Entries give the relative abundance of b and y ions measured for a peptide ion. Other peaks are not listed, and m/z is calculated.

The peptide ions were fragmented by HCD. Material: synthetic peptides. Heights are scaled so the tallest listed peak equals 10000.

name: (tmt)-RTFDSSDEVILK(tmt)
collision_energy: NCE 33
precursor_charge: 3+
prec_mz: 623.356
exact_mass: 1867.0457
peak_mz: [244.16, 245.18, 301.73, 375.21, 376.28, 418.73, 462.24, 489.36, 519.76, 584.28, 602.44, 633.81, 690.35, 701.51, 746.90, 749.41, 830.55, 923.48, 945.58, 1032.61, 1038.51, 1119.65, 1167.55, 1266.62, 1379.70]
relInt: [100, 200, 300, 4299, 5801, 300, 400, 10000, 8599, 10000, 6802, 9399, 4099, 1400, 900, 400, 1600, 200, 100, 100, 300, 700, 1200, 1000, 200]
ion: ["b2++", "y2++", "y3++", "b4++", "y1", "b5++", "b6++", "y2", "b7++", "b8++", "y3", "b9++", "b10++", "y4", "b11++", "b4", "y5", "b6", "y6", "y7", "b7", "y8", "b8", "b9", "b10"]

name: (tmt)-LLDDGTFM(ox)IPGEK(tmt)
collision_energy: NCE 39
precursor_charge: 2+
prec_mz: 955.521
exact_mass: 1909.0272
peak_mz: [343.25, 376.28, 456.34, 505.32, 562.34, 571.37, 659.39, 686.39, 743.41, 772.48, 844.46, 919.51, 991.53, 1138.57, 1224.65, 1251.65]
relInt: [2700, 2300, 1400, 300, 400, 2600, 10000, 3201, 500, 900, 1200, 200, 1200, 500, 200, 200]
ion: ["b1", "y1", "b2", "y2", "y3", "b3", "y4", "b4", "b5", "y5", "b6", "y6", "b7", "b8", "y9", "b9"]

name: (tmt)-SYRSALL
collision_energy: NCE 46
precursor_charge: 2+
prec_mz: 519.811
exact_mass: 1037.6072
peak_mz: [132.10, 245.19, 317.20, 361.71, 362.20, 397.72, 454.26, 480.27, 559.36, 722.42, 723.40, 794.44]
relInt: [5625, 2708, 10000, 1042, 4167, 2292, 1042, 10000, 1042, 2917, 1875, 417]
ion: ["y1", "y2", "b1", "y6++", "b4++", "b5++", "b6++", "b2", "y5", "y6", "b4", "b5"]

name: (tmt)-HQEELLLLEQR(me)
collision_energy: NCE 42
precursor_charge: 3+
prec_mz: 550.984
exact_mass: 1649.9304
peak_mz: [184.12, 189.13, 248.15, 280.16, 312.67, 317.19, 367.23, 377.19, 433.73, 446.24, 495.29, 559.32, 624.33, 672.40, 753.37, 785.49, 866.46, 898.57, 979.54, 1027.61]
relInt: [500, 4399, 4199, 100, 6499, 5400, 7900, 10000, 1600, 3101, 3201, 6401, 3401, 5698, 7798, 2400, 2700, 800, 800, 300]
ion: ["b1++", "y1", "b2++", "y4++", "b3++", "y2", "b1", "b4++", "b5++", "y3", "b2", "y4", "b3", "y5", "b4", "y6", "b5", "y7", "b6", "y8"]

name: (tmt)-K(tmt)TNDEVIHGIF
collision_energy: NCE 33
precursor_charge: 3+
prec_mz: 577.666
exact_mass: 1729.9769
peak_mz: [166.09, 279.17, 294.22, 459.28, 473.25, 523.80, 573.33, 629.87, 698.40, 726.91, 1046.59, 1145.66, 1258.74]
relInt: [1000, 250, 125, 2001, 750, 4252, 9255, 10000, 375, 500, 125, 250, 250]
ion: ["y1", "y2", "b1++", "b4++", "y4", "b5++", "b6++", "b7++", "b8++", "b9++", "b5", "b6", "b7"]

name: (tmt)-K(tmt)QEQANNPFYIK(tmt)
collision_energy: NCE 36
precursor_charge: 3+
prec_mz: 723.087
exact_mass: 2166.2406
peak_mz: [294.22, 358.25, 376.28, 422.77, 448.78, 486.80, 489.36, 522.32, 579.34, 587.43, 636.36, 652.42, 684.89, 715.49, 758.42, 799.49, 839.95, 844.53, 896.54, 972.59, 1010.59, 1043.62, 1124.63, 1157.67, 1195.67, 1271.71]
relInt: [100, 600, 4099, 1801, 800, 2600, 3601, 2100, 4900, 500, 10000, 4900, 1200, 200, 1400, 2100, 500, 600, 4800, 800, 600, 400, 300, 1100, 300, 1300]
ion: ["b1++", "b2++", "y1", "b3++", "y5++", "b4++", "y2", "b5++", "b6++", "b1", "b7++", "y3", "b8++", "b2", "b9++", "y4", "b10++", "b3", "y5", "b4", "y6", "b5", "y7", "b6", "y8", "b7"]

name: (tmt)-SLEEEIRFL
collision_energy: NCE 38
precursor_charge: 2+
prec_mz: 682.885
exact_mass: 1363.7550
peak_mz: [132.10, 279.17, 317.20, 403.72, 430.29, 435.27, 543.80, 548.36, 559.33, 617.34, 677.40, 688.37, 806.44, 817.41, 930.50, 935.48, 1048.57]
relInt: [300, 1899, 2500, 100, 1600, 2000, 6401, 7798, 3301, 600, 1500, 4600, 1899, 10000, 1700, 1000, 1200]
ion: ["y1", "y2", "b1", "y6++", "b2", "y3", "b7++", "y4", "b3", "b8++", "y5", "b4", "y6", "b5", "b6", "y7", "y8"]

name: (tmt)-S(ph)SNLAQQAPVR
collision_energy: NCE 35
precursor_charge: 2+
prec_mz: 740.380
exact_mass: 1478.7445
peak_mz: [175.12, 274.19, 371.24, 397.17, 442.28, 570.34, 598.24, 698.39, 711.33, 769.43, 782.36, 882.52, 910.42, 996.56, 1038.48, 1083.59, 1109.52]
relInt: [10000, 700, 5601, 3101, 3201, 1899, 1400, 2900, 2600, 4199, 2200, 2600, 1300, 2000, 1200, 4700, 1500]
ion: ["y1", "y2", "y3", "b1", "y4", "y5", "b3", "y6", "b4", "y7", "b5", "y8", "b6", "y9", "b7", "y10", "b8"]

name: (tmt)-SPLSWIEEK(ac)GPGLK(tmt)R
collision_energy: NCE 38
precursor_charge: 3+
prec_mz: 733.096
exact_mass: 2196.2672
peak_mz: [175.12, 266.69, 317.20, 323.23, 400.27, 414.26, 428.78, 513.83, 527.34, 532.38, 578.36, 614.37, 642.88, 645.46, 699.42, 702.48, 792.46, 799.54, 800.45, 835.97, 856.56, 892.52, 913.53, 941.04, 1012.09, 1026.66, 1042.58, 1155.70, 1171.62, 1284.75, 1341.73, 1397.83]
relInt: [3201, 200, 10000, 200, 1500, 100, 1400, 4800, 1899, 300, 3000, 3101, 1000, 100, 1300, 200, 600, 1100, 2300, 1500, 2200, 300, 1300, 3201, 900, 900, 1000, 600, 800, 900, 200, 300]
ion: ["y1", "y2++", "b1", "y3++", "y5++", "b2", "y6++", "y7++", "b3", "y2", "y8++", "b4", "y9++", "y3", "y10++", "y4", "y11++", "y5", "b5", "y12++", "y6", "y13++", "b6", "y14++", "b14++", "y7", "b7", "y8", "b8", "y9", "b9", "y10"]

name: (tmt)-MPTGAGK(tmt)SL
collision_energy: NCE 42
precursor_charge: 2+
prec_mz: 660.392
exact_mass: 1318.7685
peak_mz: [132.10, 361.21, 458.26, 480.29, 551.33, 559.31, 576.39, 594.84, 616.33, 633.41, 687.37, 704.45, 744.39, 761.47, 862.52, 959.57]
relInt: [100, 10000, 500, 200, 400, 700, 1000, 200, 700, 2300, 700, 1000, 400, 2700, 1600, 6499]
ion: ["y1", "b1", "b2", "y8++", "b7++", "b3", "y3", "b8++", "b4", "y4", "b5", "y5", "b6", "y6", "y7", "y8"]

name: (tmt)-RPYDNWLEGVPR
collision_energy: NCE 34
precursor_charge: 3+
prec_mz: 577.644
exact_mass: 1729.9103
peak_mz: [175.12, 193.64, 272.17, 323.70, 335.70, 371.24, 381.21, 386.27, 428.26, 438.23, 531.27, 557.30, 587.81, 652.34, 670.39, 673.33, 680.85, 730.38, 761.41, 778.91, 856.47, 875.46, 970.51, 1061.54, 1360.68]
relInt: [1300, 400, 1500, 200, 100, 200, 10000, 300, 4600, 2000, 2200, 5400, 2200, 2500, 3000, 200, 3899, 1500, 500, 200, 1000, 600, 2500, 300, 300]
ion: ["y1", "b1++", "y2", "b3++", "y6++", "y3", "b4++", "b1", "y4", "b5++", "b6++", "y5", "b7++", "b8++", "y6", "y11++", "b9++", "b10++", "b4", "b11++", "y7", "b5", "y8", "b6", "b9"]

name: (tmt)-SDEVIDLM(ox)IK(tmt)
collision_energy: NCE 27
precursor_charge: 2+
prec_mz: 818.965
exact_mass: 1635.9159
peak_mz: [317.20, 376.28, 432.23, 489.36, 561.27, 636.40, 660.34, 749.48, 773.42, 864.51, 888.45, 977.59, 1001.54, 1076.66, 1148.57, 1205.70, 1261.65, 1320.73]
relInt: [1035, 4138, 4827, 1724, 2759, 1035, 3794, 6206, 3794, 2413, 10000, 2413, 2413, 1379, 1379, 2069, 1379, 345]
ion: ["b1", "y1", "b2", "y2", "b3", "y3", "b4", "y4", "b5", "y5", "b6", "y6", "b7", "y7", "b8", "y8", "b9", "y9"]

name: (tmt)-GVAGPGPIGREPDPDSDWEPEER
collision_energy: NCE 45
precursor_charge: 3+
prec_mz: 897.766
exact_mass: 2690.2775
peak_mz: [175.12, 287.19, 304.16, 386.26, 433.20, 457.30, 514.32, 530.26, 546.33, 610.85, 611.37, 659.30, 668.39, 716.89, 822.93, 845.38, 878.53, 923.96, 935.55, 1047.44, 1162.46, 1259.52, 1432.77]
relInt: [10000, 8799, 8398, 7100, 300, 5298, 9102, 10000, 800, 300, 800, 600, 8501, 2100, 300, 4199, 600, 300, 500, 1600, 200, 1400, 100]
ion: ["y1", "b1", "y2", "b2", "y3", "b3", "b4", "y4", "b10++", "b11++", "b5", "y5", "b6", "b13++", "b15++", "y6", "b8", "b17++", "b9", "y8", "y9", "y10", "b13"]